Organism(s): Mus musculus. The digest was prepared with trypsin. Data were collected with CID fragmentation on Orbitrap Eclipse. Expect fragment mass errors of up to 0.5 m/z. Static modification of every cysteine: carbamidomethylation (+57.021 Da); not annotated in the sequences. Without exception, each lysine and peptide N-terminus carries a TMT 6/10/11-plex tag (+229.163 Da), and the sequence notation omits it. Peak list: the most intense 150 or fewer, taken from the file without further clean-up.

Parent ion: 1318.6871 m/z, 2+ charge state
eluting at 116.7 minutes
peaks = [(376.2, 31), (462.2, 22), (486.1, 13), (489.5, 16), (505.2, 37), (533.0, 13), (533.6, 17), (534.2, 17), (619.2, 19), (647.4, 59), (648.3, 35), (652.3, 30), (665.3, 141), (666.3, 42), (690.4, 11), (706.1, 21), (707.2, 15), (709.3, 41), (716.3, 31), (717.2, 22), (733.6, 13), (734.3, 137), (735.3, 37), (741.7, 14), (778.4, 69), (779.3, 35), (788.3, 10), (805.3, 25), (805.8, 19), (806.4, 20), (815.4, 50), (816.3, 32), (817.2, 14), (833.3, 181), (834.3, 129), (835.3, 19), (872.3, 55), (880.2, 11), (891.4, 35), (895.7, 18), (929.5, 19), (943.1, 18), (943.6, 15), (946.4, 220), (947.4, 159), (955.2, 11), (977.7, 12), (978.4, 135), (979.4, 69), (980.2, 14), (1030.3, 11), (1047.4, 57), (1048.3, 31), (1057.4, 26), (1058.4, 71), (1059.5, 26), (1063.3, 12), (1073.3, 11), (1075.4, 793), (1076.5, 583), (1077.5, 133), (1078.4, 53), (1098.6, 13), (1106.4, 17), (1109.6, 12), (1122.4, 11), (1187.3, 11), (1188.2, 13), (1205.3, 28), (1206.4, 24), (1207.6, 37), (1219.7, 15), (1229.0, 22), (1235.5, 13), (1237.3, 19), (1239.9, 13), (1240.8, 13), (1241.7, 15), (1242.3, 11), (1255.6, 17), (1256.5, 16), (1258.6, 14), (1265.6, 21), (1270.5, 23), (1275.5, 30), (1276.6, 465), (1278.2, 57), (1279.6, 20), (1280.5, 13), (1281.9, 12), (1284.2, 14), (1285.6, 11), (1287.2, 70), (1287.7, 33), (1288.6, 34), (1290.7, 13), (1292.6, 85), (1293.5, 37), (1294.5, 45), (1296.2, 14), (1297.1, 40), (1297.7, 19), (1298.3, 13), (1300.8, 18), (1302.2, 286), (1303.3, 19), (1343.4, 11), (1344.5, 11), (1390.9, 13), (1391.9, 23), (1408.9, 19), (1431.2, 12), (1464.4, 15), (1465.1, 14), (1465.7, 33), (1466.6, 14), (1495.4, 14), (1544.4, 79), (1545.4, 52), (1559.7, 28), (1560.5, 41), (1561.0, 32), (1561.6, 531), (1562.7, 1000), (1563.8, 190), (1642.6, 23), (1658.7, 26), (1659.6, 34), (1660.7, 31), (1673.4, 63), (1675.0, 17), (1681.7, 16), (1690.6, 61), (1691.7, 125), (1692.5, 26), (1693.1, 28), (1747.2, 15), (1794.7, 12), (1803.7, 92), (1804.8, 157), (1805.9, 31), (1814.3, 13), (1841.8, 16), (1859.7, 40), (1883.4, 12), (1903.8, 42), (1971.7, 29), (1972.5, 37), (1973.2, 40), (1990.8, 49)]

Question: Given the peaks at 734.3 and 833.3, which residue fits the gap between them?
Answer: Delta = 99.0; match: valine (V) (residue mass 99.1).

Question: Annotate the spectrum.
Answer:
y1 +K: 376.2
y3 +CE: 665.3
y4 +I: 778.4
y5 +L: 891.4
y6 +S: 978.4
y7 +V: 1077.5
y9 +SE: 1293.5
y12 +PGN: 1561.6
y14 +LE: 1803.7
b2 +MT: 462.2
b5 +ANS: 734.3
b6 +V: 833.3
b7 +L: 946.4
b8 +E: 1075.4
b13: 1559.7
b14 +V: 1658.7
y9-H2O: 1275.5
y9-NH3: 1276.6
b5-H2O: 716.3
b6-H2O: 815.4
b8-H2O: 1057.4
b8-NH3: 1058.4
a6: 805.3
y3 13C: 666.3
b5 13C: 735.3
y4 13C: 779.3
b7 13C: 947.4
y6 13C: 979.4
b8 13C: 1076.5
y7 13C: 1078.4
b14 13C: 1659.6

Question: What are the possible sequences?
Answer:
1. MTANSVLEPGNSEVSLICEK	almost certain

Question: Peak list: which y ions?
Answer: y1, y3, y4, y5, y6, y7, y9, y12 and y14.